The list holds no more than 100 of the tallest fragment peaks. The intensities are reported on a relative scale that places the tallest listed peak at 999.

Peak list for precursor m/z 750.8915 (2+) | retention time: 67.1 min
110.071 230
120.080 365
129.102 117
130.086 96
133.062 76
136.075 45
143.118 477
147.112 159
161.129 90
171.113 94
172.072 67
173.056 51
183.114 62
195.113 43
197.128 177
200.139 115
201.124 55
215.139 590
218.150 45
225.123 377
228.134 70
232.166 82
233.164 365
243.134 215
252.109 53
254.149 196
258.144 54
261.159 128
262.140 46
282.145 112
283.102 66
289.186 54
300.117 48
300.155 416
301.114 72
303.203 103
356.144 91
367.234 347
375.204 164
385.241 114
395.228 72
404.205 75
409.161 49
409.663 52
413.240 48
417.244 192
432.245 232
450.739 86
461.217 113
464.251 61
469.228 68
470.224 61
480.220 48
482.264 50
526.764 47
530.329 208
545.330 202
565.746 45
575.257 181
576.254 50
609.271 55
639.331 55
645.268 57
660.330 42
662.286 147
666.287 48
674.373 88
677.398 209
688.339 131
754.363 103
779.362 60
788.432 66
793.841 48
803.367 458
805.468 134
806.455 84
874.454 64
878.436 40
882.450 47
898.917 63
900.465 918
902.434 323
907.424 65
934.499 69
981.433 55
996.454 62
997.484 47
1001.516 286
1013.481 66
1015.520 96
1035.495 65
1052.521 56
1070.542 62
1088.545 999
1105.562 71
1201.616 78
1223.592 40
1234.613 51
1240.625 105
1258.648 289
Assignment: ELGISTPEELGLDK (99%)
Mods: none
Elemental formula: C65H109N15O25
Theoretical neutral mass: 1499.7719 Da
Error: -2.3 ppm
Backbone bonds with an ion: 10 of 13
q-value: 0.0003
From protein: Cytochrome c oxidase subunit 5A, mitochondrial (COX5A, P20674)
Protein's organism: Homo sapiens
Measured neutral mass: 1499.768 Da
Cleavage: one end was not made by the enzyme
Fragment assignments:
147.112  y1
262.140  y2
432.245  y4
545.330  y5
674.373  y6
900.465  y8
450.739  y8(2+)
1001.516  y9
1088.545  y10
1201.616  y11
1258.648  y12
243.134  b2
300.155  b3
413.240  b4
129.102  y1-18
130.086  y1-17
882.450  y8-18
1070.542  y10-18
225.123  b2-18
282.145  b3-18
395.228  b4-18
482.264  b5-18
215.139  a2
143.118  internal LG-28
171.113  internal LG
183.114  internal IS-18
201.124  internal IS
258.144  internal GIS
356.144  internal PEE
469.228  internal PEEL
639.331  internal PEELGL

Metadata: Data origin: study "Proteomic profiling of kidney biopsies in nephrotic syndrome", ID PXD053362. The sample material stems from Homo sapiens. The sample: material: laser-microdissected kidney biopsy tissue (FFPE); clinical group: idiopathic nephrotic syndrome. Proteolysis: trypsin. Note that the data were acquired on Orbitrap Exploris 480 with HCD fragmentation.